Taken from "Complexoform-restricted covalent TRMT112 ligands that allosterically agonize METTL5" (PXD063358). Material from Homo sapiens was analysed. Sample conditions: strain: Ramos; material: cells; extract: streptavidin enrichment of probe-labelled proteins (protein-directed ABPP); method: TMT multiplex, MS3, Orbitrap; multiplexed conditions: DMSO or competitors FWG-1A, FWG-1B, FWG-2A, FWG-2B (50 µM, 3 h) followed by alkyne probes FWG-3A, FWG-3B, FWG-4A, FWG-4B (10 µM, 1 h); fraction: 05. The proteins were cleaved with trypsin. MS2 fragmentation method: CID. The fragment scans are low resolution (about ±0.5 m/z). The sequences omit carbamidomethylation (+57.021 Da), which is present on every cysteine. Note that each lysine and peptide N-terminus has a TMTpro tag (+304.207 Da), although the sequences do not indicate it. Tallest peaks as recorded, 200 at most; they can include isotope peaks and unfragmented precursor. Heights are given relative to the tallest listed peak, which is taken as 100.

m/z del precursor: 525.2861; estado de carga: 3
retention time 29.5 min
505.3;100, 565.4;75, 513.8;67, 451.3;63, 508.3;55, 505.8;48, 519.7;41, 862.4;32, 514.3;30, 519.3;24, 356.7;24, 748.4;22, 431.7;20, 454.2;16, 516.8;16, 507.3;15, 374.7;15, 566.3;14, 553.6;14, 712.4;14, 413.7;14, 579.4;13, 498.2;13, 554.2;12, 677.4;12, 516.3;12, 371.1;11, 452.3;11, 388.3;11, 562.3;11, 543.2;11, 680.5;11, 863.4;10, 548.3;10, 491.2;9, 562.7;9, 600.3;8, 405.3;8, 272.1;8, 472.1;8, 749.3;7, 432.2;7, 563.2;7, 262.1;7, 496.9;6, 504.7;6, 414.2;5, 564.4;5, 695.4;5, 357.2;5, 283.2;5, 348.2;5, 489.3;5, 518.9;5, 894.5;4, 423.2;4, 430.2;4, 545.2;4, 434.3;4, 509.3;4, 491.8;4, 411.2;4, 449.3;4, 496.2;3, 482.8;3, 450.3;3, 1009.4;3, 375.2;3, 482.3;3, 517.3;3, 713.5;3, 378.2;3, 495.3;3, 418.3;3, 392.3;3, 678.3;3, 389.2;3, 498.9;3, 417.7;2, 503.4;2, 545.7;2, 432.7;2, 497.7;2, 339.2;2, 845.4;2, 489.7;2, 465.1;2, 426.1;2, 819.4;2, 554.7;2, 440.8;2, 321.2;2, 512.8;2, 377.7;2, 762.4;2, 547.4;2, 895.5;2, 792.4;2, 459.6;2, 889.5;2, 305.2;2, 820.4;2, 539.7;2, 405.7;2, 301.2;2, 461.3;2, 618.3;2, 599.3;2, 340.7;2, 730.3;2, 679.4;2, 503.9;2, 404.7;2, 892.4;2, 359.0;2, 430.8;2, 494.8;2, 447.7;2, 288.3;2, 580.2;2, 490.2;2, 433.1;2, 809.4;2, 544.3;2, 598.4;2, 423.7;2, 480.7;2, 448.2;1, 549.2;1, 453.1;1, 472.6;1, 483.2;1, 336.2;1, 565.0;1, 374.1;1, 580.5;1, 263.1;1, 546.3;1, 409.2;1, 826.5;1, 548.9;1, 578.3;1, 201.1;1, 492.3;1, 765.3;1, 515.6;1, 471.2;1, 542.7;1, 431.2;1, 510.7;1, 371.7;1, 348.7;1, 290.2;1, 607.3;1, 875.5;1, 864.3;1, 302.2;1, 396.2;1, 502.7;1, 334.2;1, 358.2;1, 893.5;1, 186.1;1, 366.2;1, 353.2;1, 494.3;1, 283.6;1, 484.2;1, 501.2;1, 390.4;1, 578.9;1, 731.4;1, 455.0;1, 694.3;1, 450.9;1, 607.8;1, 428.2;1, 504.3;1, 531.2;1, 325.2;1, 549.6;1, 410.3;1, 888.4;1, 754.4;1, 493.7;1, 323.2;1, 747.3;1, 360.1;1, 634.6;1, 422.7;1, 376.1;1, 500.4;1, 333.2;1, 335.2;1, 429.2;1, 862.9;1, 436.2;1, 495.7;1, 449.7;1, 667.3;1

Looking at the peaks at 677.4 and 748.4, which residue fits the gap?
Between the peaks lies a gap of 71.0, matching alanine (A), for which the residue mass is 71.0.

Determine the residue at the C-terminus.
K = lysine.

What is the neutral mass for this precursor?
A neutral mass of 1572.836 Da follows from (m/z − 1.00728) × 3.

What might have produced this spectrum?
EENANFNK
Confidence: firm

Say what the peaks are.
y(3)++ = 356.7; b(4)++ = 374.7; y(4)++ = 413.7; b(5)++ = 431.7; y(5)++ = 449.3; y(1) = 451.3; y(1) 13C = 452.3; b(6)++ = 505.3; parent-H2O+++ = 519.7; y(2)-H2O = 547.4; y(2)-NH3 = 548.3; y(2) = 565.4; y(2) 13C = 566.3; b(3) = 677.4; b(3) 13C = 678.3; y(3)-NH3 = 695.4; y(3) = 712.4; y(3) 13C = 713.5; b(4) = 748.4; b(4) 13C = 749.3; b(5) = 862.4; b(6) = 1009.4